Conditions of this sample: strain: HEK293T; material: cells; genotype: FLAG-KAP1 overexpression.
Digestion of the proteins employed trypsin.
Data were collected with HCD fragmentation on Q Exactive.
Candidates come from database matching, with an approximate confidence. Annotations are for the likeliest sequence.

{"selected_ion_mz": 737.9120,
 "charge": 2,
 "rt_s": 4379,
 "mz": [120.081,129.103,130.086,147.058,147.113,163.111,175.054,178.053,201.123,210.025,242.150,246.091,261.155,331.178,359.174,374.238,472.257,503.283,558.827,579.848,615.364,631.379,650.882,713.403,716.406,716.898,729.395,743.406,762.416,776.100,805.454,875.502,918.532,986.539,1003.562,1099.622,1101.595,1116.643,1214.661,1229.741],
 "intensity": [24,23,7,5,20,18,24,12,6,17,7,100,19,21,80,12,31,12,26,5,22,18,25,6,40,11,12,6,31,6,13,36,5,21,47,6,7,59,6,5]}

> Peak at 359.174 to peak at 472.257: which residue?
They sit 113.083 apart, and that matches leucine or isoleucine (L/I) (residue mass 113.084).

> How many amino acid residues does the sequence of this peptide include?
Residues: 12.

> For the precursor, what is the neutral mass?
M = (m/z − 1.00728) × 2 = 1473.809 Da.

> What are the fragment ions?
246.09 b2; 359.17 b3; 1116.64 y9; 1003.56 y8; 875.50 y7; 762.42 y6; 472.26 b4; 558.83 y9 2+; 650.88 y11 2+; 175.05 b1; 129.10 y1-H2O; 615.36 y10 2+; 331.18 a3; 986.54 y8-NH3; 147.11 y1; 261.16 y2; 631.38 y5; 503.28 y4; 374.24 y3; 729.40 precursor-NH3 2+; 242.15 int. LQ; 130.09 y1-NH3; 1214.66 b10; 713.40 b6; 1099.62 y9-NH3; 1229.74 y10; 147.06 a1

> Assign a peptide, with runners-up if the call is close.
[Carbamyl]-MAILQIMKELNK 90%

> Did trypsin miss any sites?
Yes, 1; the enzyme did not cut after K8.

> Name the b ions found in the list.
b1, b2, b3, b4, b6 and b10.